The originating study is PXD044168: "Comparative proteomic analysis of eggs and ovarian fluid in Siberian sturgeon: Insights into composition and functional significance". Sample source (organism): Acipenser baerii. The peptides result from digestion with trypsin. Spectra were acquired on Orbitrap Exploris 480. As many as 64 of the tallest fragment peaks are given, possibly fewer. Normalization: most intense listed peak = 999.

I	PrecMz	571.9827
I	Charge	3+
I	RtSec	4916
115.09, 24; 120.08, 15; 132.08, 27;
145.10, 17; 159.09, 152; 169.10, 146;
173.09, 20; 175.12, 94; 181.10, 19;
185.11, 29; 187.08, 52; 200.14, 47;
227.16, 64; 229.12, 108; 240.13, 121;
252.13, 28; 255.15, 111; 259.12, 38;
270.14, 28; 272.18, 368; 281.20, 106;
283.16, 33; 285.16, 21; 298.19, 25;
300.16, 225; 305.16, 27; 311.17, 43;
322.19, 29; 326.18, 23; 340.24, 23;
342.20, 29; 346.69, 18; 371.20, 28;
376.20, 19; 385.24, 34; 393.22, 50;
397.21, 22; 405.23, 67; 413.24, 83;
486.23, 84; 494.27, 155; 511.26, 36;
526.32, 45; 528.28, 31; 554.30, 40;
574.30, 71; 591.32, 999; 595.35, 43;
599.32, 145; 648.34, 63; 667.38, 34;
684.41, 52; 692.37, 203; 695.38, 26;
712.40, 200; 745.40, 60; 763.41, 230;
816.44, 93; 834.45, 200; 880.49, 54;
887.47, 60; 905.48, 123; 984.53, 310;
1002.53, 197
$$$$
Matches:
#1 WILDALPAAATPTAFR	0.99
Mass error: +0.7 ppm | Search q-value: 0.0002 | Measured neutral mass: 1712.926 Da | Order taken from the database: W1-D4
Explained peaks: 120.08 -> imm F; 145.10 -> int(AT-CO); 159.09 -> imm W; 169.10 -> int(PA); 173.09 -> int(AT); 175.12 -> y1; 229.12 -> int(LD); 240.13 -> int(PAA); 252.13 -> int(ATP-H2O); 270.14 -> int(ATP); 272.18 -> a2; 300.16 -> int(LDA); 305.16 -> y2-NH3; 311.17 -> int(PAAA); 322.19 -> y2; 342.20 -> int(ILD); 346.69 -> y6++; 376.20 -> y3-NH3; 393.22 -> y3; 413.24 -> int(ILDA); 494.27 -> y4; 528.28 -> b4; 574.30 -> y5-NH3; 591.32 -> y5; 599.32 -> b5; 684.41 -> a6; 692.37 -> y6; 712.40 -> b6; 745.40 -> y7-H2O; 763.41 -> y7; 816.44 -> y8-H2O; 834.45 -> y8; 880.49 -> b8; 887.47 -> y9-H2O; 905.48 -> y9; 984.53 -> y10-H2O; 1002.53 -> y10